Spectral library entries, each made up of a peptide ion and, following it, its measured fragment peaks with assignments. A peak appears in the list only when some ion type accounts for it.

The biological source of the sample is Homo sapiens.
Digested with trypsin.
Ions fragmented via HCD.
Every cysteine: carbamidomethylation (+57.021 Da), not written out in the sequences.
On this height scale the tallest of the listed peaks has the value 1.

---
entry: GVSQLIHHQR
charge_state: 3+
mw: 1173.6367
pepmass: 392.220
peak_list:
  110.072: 0.344  # imm H
  112.087: 0.037  # imm R-NH3
  129.103: 1.000  # a2+
  157.097: 0.171  # b2+
  175.119: 0.153  # y1+
  216.098: 0.315  # int. SQ
  289.152: 0.146  # y4++
  303.177: 0.074  # y2+
  329.181: 0.174  # int. SQL
  345.693: 0.054  # y5++
  386.216: 0.019  # parent-H2O+++
  402.236: 0.166  # y6++
  440.237: 0.248  # y3+
  457.752: 0.112  # y7-NH3++
  466.269: 0.019  # y7++
  500.776: 0.019  # b9++
  501.270: 0.044  # y8-NH3++
  509.782: 0.852  # y8++
  577.296: 0.395  # y4+
  690.380: 0.188  # y5+
  803.464: 0.178  # y6+
Reliability: high, 99%

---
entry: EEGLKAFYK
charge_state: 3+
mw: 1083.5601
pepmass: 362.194
peak_list:
  102.055: 0.210  # a1+
  120.081: 0.489  # imm F
  129.102: 1.000  # y1-H2O+
  130.086: 0.378  # y1-NH3+
  136.075: 0.311  # imm Y
  147.113: 0.514  # y1+
  241.081: 0.270  # b2-H2O+
  310.176: 0.482  # y2+
  320.179: 0.231  # y5-NH3++
  328.693: 0.068  # y5++
  413.744: 0.415  # y7++
  457.242: 0.102  # y3+
  469.260: 0.275  # y8-H2O++
  528.280: 0.308  # y4+
  656.372: 0.218  # y5+
Reliability: high, 99%

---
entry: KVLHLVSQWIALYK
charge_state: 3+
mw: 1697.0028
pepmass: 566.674
peak_list:
  110.072: 0.212  # imm H
  129.102: 0.657  # y1-H2O+
  130.086: 0.245  # y1-NH3+
  136.076: 0.459  # imm Y
  147.113: 0.488  # y1+
  159.091: 0.909  # imm W
  185.128: 0.144  # int. IA
  216.098: 0.314  # int. SQ
  223.155: 0.122  # int. LH-CO
  239.660: 0.134  # b4++
  251.150: 0.471  # int. LH
  287.689: 0.151  # b5-NH3++
  296.202: 0.306  # b5++
  298.211: 0.122  # int. IAL
  310.175: 0.774  # y2+
  345.736: 0.278  # b6++
  350.218: 0.219  # int. VLH
  364.233: 0.207  # int. LHL
  371.206: 0.184  # int. WIA
  423.260: 0.314  # y3+
  461.289: 0.321  # b4-NH3+
  463.300: 0.185  # int. VLHL
  478.312: 1.000  # b4+
  494.297: 0.983  # y4+
  537.812: 0.117  # b9-NH3++
  574.371: 0.203  # b5-NH3+
  591.396: 0.523  # b5+
  607.382: 0.694  # y5+
  690.465: 0.224  # b6+
  777.492: 0.133  # b7+
  793.460: 0.717  # y6+
  888.528: 0.113  # b8-NH3+
  904.496: 0.154  # y7-NH3+
  905.563: 0.288  # b8+
  921.516: 0.143  # y7+
  991.527: 0.161  # y8-NH3+
  1008.550: 0.583  # y8+
  1091.635: 0.134  # b9+
  1107.619: 0.138  # y9+
Reliability: high, 99%